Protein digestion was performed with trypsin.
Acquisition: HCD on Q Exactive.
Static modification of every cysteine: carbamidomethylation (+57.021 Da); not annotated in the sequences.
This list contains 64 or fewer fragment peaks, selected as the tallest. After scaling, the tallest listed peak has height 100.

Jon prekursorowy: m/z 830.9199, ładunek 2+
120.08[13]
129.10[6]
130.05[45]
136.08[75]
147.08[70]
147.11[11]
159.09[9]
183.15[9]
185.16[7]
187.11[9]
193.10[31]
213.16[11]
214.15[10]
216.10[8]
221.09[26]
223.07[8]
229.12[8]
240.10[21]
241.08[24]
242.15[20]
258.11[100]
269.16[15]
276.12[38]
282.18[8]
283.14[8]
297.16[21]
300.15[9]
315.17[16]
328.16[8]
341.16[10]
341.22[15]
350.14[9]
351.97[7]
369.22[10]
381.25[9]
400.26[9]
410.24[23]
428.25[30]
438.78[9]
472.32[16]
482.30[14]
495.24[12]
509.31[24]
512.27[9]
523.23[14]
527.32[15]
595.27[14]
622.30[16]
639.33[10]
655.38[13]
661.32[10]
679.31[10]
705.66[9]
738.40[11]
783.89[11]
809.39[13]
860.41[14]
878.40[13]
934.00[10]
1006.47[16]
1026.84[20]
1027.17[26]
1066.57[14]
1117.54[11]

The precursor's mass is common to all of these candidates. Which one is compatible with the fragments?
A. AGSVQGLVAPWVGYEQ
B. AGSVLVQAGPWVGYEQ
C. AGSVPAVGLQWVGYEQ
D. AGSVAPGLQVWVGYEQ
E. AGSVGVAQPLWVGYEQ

Answer: B, AGSVLVQAGPWVGYEQ. Matched b and y ions per candidate: 7 for A, 11 for B, 6 for C, 6 for D and 6 for E.

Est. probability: 0.99
Fragment ions:
  130.05 y1-NH3
  136.08 imm Y
  147.08 y1
  159.09 imm W
  185.16 VL-CO internal
  187.11 SV internal
  193.10 GY-CO internal
  213.16 VL internal
  216.10 b3
  221.09 GY internal
  258.11 y2-H2O
  276.12 y2
  297.16 b4-H2O
  315.17 b4
  341.16 GPW internal
  341.22 LVQ internal
  350.14 GYE internal
  400.26 a5
  410.24 b5-H2O
  428.25 b5
  509.31 b6-H2O
  527.32 b6
  595.27 y5
  655.38 b7
  878.40 y7
  1006.47 y9
  1066.57 b11